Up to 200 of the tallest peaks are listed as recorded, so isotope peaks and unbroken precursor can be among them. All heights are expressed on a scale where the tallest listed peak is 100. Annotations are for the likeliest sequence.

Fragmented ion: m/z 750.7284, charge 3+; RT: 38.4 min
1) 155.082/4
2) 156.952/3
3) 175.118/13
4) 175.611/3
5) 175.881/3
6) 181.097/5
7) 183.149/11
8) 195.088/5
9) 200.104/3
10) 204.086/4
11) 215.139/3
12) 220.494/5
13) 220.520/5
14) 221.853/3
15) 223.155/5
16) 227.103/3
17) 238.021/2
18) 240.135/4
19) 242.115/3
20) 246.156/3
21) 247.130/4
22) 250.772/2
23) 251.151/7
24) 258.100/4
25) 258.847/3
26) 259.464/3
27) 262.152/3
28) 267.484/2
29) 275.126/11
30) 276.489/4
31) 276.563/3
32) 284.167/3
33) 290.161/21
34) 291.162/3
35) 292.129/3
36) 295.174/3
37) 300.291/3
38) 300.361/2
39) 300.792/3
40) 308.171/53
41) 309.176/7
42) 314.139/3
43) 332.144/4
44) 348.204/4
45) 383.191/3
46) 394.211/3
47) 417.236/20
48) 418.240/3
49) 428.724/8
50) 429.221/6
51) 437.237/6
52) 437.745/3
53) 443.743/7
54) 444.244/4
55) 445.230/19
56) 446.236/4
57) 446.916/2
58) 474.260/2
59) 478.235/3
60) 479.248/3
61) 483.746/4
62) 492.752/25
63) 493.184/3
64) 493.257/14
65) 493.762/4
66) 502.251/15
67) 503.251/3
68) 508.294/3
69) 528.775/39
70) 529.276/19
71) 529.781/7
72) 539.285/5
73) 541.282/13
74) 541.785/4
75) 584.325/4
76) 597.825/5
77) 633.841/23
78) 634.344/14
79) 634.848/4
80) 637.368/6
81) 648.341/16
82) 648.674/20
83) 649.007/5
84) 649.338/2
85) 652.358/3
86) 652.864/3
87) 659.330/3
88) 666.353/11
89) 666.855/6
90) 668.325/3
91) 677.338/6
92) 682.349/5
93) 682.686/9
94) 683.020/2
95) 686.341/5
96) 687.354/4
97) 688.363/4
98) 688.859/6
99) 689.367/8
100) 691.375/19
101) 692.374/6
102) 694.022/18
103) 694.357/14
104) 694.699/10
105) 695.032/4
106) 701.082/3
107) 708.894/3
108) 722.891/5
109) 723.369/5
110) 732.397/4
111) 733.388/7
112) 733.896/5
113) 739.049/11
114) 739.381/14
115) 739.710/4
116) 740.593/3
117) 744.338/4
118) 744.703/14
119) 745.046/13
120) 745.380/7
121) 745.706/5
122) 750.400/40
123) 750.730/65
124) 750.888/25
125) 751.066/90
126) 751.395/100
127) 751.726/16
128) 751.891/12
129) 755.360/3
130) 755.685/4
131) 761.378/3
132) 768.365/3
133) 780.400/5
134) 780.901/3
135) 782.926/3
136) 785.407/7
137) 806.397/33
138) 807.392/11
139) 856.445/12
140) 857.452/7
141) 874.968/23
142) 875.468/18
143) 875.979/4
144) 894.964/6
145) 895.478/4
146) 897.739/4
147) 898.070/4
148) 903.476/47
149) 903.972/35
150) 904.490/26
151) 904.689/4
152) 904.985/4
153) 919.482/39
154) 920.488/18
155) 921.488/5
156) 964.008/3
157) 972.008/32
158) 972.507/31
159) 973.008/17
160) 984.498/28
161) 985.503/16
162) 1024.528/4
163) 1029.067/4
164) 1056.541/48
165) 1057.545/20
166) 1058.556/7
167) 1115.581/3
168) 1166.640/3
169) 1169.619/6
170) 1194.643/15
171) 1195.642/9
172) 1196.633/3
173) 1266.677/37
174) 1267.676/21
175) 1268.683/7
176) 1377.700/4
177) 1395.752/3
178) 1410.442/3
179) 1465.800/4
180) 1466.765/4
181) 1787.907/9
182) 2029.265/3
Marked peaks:
m/z 175.118: y1 +R
m/z 262.152: y2 +S
m/z 691.375: y6
m/z 806.397: y7 +D
m/z 919.482: y8 +L
m/z 1056.541: y9 +H
m/z 528.775: y9++
m/z 1169.619: y10 +I
m/z 1266.677: y11 +P
m/z 633.841: y11++
m/z 733.388: y13++ +AQ
m/z 782.926: y14++ +V
m/z 874.968: y16++ +PS
m/z 903.476: y17++ +G
m/z 972.008: y18++ +H
m/z 648.341: y18+++
m/z 694.022: y19+++ +H
m/z 308.171: b3 +GIH
m/z 445.230: b4 +H
m/z 502.251: b5 +G
m/z 686.341: b7 +PS
m/z 785.407: b8 +V
m/z 856.445: b9 +A
m/z 428.724: b9++
m/z 984.498: b10 +Q
m/z 492.752: b10++
m/z 541.282: b11++ +P
m/z 1194.643: b12 +I
m/z 597.825: b12++
m/z 666.353: b13++ +H
m/z 722.891: b14++ +L
m/z 780.400: b15++ +D
m/z 1377.700: y12-NH3
m/z 688.859: y12-H2O++
m/z 689.367: y12-NH3++
m/z 894.964: y17-NH3++
m/z 290.161: b3-H2O
m/z 668.325: b7-H2O
m/z 483.746: b10-H2O++
m/z 417.236: a4
m/z 474.260: a5
m/z 1166.640: a12
m/z 750.730: p+++
m/z 155.082: int(GP)
m/z 195.088: int(HG)
m/z 200.104: int(AQ)
m/z 223.155: int(IH-CO)
m/z 242.115: int(GPS)
m/z 247.130: int(HH-CO)
m/z 251.151: int(IH)
m/z 275.126: int(HH)
m/z 332.144: int(HHG)
m/z 348.204: int(PIH)
m/z 291.162: b3-H2O isotope
m/z 309.176: b3 isotope
m/z 418.240: a4 isotope
m/z 446.236: b4 isotope
m/z 493.257: b10++ isotope
m/z 493.762: b10++ 2nd isotope
m/z 503.251: b5 isotope
m/z 529.276: y9++ isotope
m/z 529.781: y9++ 2nd isotope
m/z 541.785: b11++ isotope
m/z 634.344: y11++ isotope
m/z 634.848: y11++ 2nd isotope
m/z 648.674: y18+++ isotope
m/z 649.007: y18+++ 2nd isotope
m/z 649.338: y18+++ 3rd isotope
m/z 666.855: b13++ isotope
m/z 692.374: y6 isotope
m/z 694.357: y19+++ isotope
m/z 733.896: y13++ isotope
m/z 751.066: p+++ isotope
m/z 751.395: p+++ 2nd isotope
m/z 751.726: p+++ 3rd isotope
m/z 780.901: b15++ isotope
m/z 857.452: b9 isotope
m/z 875.468: y16++ isotope
m/z 903.972: y17++ isotope
m/z 920.488: y8 isotope
m/z 921.488: y8 2nd isotope
m/z 972.507: y18++ isotope
m/z 973.008: y18++ 2nd isotope
m/z 985.503: b10 isotope
m/z 1057.545: y9 isotope
m/z 1058.556: y9 2nd isotope
m/z 1195.642: b12 isotope
m/z 1267.676: y11 isotope
m/z 1268.683: y11 2nd isotope
Proposed peptides: {"GIHHGPSVAQPIHLDSTQLSR": "99%"}
Modifications: none
Monoisotopic mass: 2249.1665 Da
Share of listed intensity explained: 74%
Bond coverage: 15 of 20
Source protein: Kinetochore protein Spc24 (SPC24, Q8NBT2)
Protein's organism: Homo sapiens
Order not fixed by the main ion series: G1-I2, P6-S7, S16-L19

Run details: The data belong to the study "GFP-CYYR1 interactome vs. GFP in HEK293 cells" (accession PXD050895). Organism: Homo sapiens. Sample conditions: strain: HEK293; material: cell lysate; extract: GFP-Trap affinity pull-down. enzyme=trypsin. Run on Q Exactive HF-X, fragmented with HCD.